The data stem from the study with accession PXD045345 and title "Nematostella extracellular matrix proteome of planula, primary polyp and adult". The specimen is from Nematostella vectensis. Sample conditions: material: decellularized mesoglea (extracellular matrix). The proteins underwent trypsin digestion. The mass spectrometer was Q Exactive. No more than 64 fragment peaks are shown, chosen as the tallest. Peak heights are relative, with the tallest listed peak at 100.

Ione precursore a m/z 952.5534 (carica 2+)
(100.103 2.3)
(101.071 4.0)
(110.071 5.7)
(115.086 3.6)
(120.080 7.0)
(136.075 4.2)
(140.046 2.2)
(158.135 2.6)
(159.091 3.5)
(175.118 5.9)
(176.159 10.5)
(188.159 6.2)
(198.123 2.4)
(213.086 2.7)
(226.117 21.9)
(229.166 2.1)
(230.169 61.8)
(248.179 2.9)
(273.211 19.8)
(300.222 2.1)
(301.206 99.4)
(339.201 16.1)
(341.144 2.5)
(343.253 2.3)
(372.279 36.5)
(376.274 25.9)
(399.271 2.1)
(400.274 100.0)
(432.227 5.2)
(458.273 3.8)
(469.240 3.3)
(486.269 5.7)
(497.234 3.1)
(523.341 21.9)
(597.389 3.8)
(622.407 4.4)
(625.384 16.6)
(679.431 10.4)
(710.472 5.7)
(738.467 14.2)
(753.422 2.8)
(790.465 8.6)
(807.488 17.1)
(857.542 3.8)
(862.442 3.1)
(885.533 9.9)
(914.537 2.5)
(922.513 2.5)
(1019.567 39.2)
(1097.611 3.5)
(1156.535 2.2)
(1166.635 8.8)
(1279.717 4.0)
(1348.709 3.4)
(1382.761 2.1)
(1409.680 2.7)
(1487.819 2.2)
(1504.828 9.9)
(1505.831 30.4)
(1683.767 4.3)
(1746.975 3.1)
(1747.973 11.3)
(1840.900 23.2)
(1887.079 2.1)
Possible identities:
  (tmt)-AVPQLFPDQGVFK(tmt) [very strong]
Elemental formula: C85[13C]8H144N18[15N]2O22
Theoretical neutral mass: 1903.0973 Da
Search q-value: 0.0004
Neutral mass: 1903.092 Da
Peak annotations:
b2	400.274
b1	301.206
tag ion	230.169
y7	1019.567
a2	372.279
y1	376.274
internal PQ	226.117
y2	523.341
a1	273.211
y5	807.488
b4	625.384
internal PQL	339.201
b5	738.467
y4	679.431
b6	885.533
y11	1504.828
y8	1166.635
y5-NH3	790.465
Imm-F	120.080
internal PQLF	486.269
a5	710.472
y3	622.407
Imm-Q	101.071
y9	1279.717
a6	857.542
a4	597.389
b8	1097.611
internal PDQGV	497.234
internal PD	213.086
internal PDQ	341.144
y6	922.513
internal PQ-CO	198.123